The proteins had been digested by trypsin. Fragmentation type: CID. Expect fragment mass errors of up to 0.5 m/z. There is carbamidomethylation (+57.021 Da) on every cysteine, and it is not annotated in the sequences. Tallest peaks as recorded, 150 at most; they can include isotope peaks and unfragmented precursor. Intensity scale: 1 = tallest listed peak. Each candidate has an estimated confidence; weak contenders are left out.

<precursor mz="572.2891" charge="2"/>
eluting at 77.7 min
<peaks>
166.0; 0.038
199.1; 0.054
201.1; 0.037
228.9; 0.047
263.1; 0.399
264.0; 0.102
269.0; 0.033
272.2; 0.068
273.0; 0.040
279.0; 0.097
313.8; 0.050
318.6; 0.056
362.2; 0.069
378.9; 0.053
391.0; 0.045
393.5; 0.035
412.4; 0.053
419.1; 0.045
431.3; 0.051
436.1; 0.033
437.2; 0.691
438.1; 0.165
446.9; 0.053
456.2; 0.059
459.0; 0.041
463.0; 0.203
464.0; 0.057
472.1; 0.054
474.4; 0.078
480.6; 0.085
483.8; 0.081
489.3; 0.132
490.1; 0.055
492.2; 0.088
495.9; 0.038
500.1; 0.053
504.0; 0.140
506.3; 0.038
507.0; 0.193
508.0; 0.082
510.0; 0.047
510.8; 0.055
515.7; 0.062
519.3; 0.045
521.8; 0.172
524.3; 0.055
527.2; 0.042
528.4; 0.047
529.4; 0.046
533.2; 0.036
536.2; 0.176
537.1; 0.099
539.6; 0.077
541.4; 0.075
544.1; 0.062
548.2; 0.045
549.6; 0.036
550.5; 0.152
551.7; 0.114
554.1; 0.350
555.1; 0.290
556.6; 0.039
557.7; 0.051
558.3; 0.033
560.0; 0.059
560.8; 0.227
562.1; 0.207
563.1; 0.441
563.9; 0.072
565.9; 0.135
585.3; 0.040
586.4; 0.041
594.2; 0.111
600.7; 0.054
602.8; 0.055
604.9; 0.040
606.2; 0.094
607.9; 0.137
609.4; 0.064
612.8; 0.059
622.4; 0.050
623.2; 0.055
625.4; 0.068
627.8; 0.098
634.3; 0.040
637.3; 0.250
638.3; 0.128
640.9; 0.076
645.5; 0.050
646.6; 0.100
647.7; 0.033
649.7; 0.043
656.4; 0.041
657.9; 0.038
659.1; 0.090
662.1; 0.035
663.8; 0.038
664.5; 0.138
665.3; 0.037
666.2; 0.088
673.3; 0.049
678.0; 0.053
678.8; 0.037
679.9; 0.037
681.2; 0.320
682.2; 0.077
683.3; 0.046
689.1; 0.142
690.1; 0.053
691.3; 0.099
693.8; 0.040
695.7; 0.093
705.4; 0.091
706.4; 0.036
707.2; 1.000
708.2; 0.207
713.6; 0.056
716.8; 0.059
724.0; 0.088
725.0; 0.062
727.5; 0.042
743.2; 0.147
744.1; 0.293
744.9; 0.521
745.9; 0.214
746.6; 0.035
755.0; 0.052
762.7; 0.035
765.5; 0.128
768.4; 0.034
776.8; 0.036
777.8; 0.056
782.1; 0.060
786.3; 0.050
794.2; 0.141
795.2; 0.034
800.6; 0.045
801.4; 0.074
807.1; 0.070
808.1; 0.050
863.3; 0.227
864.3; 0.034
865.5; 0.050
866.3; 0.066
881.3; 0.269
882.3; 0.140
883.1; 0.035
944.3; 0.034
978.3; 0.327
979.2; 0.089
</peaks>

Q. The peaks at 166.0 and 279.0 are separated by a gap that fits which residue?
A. The residue mass of leucine or isoleucine (L/I) is 113.1, which matches the gap of 113.0.

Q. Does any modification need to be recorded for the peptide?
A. The answer is no.

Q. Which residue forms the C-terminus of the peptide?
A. F, phenylalanine.

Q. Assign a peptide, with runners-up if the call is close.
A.
1. GSSFQTVSALF 99%

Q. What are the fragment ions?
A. 166.0 y1, 279.0 y2, 437.2 y4, 536.2 y5, 637.3 y6, 507.0 b5, 707.2 b7, 794.2 b8, 978.3 b10, 419.1 y4-H2O, 563.1 p-H2O^2, 438.1 y4+i, 508.0 b5+i, 638.3 y6+i, 708.2 b7+i, 795.2 b8+i, 979.2 b10+i

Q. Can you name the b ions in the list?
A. b5, b7, b8 and b10.

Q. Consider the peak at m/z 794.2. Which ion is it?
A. mz=794.2; ion=b8; description=the first 8 residues (GSSFQTVS), charge 1+

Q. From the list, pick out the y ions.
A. y1, y2, y4, y5 and y6.

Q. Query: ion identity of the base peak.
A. The ion observed at m/z 707.2 is b7. It represents the first 7 residues (GSSFQTV), charge 1+.